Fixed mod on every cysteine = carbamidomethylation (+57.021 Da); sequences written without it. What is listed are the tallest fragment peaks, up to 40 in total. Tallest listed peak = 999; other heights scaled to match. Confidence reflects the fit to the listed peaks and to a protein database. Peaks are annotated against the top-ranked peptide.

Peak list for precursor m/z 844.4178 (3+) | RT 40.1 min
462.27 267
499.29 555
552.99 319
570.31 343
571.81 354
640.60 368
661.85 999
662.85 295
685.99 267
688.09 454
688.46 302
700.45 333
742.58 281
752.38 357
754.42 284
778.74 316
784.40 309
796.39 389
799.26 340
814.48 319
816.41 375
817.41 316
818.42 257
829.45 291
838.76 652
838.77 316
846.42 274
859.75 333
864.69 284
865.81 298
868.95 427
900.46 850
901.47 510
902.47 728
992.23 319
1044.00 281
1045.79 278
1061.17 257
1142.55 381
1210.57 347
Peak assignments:
796.39  y6
661.85  y11 2+
816.41  y14 2+
1142.55  y19 2+
462.27  b4
900.46  b7
499.29  b8 2+
784.40  b20 3+
838.76  precursor-H2O 3+
901.47  b7 isotope
Best hit: TFNVKFYPPDPSQLTEDITRY
P(correct): 0.90
Also possible: nothing close
Precursor mass error: -2.5 ppm
Backbone bonds with an ion: 7 of 20
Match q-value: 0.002
Protein: Band 4.1-like protein 2 (EPB41L2, O43491)
Protein positions: 291-311
Species: Homo sapiens
Measured neutral mass: 2530.232 Da
Residues the ladder does not order: T1-F2, N3-V4, K5-Y7, P9-D10, P11-T15, E16-R20

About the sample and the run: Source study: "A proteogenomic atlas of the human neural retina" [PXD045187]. Species: Homo sapiens. Experimental condition: material: neural retina; clinical group: healthy (no visual impairment). Digestion enzyme: chymotrypsin. These spectra were measured on timsTOF Pro 2. Fragments were measured at unit resolution, so match them within 0.5 m/z.